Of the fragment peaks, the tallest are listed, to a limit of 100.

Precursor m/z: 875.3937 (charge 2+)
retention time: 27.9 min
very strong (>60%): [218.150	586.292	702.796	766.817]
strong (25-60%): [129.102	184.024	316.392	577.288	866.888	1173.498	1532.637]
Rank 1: RKDADVEDEDTEEAK 60%
Precursor neutral mass: 1748.773 Da
Annotated peaks: 129.102 = y1-H2O; 218.150 = y2; 577.288 = y5; 586.292 = b5; 766.817 = b13^2; 866.888 = precursor-NH3^2; 1173.498 = b10; 1532.637 = b13

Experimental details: The study covers Homo sapiens and Mus musculus. The digesting enzyme was trypsin. Instrument for these spectra: Q Exactive.